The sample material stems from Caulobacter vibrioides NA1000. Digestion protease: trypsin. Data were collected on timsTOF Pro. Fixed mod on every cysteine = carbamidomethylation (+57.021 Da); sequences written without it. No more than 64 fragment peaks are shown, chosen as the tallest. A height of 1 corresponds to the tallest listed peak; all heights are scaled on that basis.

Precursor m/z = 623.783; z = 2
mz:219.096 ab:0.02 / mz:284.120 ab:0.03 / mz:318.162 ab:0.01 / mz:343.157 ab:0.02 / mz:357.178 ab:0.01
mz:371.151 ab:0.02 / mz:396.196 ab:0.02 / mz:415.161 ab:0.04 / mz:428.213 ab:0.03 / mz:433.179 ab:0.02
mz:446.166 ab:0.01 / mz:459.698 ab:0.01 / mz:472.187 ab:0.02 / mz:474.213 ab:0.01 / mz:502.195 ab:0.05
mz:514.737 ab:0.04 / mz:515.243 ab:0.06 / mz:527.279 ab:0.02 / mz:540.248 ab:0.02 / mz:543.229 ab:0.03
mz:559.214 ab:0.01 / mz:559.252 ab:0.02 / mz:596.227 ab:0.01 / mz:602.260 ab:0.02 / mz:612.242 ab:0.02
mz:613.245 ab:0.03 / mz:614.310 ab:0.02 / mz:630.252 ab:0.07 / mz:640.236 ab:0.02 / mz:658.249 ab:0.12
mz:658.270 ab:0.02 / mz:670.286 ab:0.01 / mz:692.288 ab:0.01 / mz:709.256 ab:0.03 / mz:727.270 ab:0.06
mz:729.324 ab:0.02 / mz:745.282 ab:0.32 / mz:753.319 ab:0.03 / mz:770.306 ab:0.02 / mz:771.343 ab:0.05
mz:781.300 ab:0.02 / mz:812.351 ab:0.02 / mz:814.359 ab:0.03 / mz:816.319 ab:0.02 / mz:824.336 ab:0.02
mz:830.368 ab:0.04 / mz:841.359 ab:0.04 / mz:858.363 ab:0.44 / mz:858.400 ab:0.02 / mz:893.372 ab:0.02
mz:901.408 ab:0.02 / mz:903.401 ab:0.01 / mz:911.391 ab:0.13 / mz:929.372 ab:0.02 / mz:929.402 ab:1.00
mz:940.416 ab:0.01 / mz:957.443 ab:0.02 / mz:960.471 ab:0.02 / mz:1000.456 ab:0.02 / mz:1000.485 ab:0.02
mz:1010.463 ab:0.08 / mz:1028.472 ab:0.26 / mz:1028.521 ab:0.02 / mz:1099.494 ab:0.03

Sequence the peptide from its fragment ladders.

The precursor sits at m/z 623.783 with charge 2+, so the neutral mass is 1245.551 Da.

b series read N-terminus first; origin at a proton (1.007):
b ion 371.151: +370.144 = unidentified residues
b ion 502.195: +131.044 = M
b ion 559.214: +57.019 = G
b ion 630.252: +71.038 = A
b ion 745.282: +115.030 = D
b ion 858.363: +113.081 = L/I
b ion 929.402: +71.039 = A
b ion 1028.472: +99.070 = V
b ion 1099.494: +71.022 = A
The whole peptide (MH+ - H2O) lies 129.05 above the last b ion, matching E

Result: [370.144]MGADLAVAE, incomplete where a mass is shown. I and L are not distinguished.

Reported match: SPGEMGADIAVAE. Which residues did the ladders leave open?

370.144 = SPGE (calculated 370.149)
The whole peptide comes to 1245.555 Da, against 1245.551 measured.

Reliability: 0.98
Ions assigned: [(929.402, "b10"), (858.363, "b9"), (745.282, "b8"), (1028.472, "b11"), (911.391, "b10-18"), (1010.463, "b11-18"), (630.252, "b7"), (727.270, "b8-18"), (502.195, "b5"), (830.368, "a9"), (415.161, "int PGEM"), (284.120, "int PGE"), (1099.494, "b12"), (219.096, "y2"), (343.157, "a4"), (371.151, "b4"), (612.242, "b7-18"), (602.260, "a7"), (472.187, "int PGEMG"), (901.408, "a10"), (858.400, "y9-18"), (318.162, "y3"), (559.214, "b6"), (357.178, "int GADI")]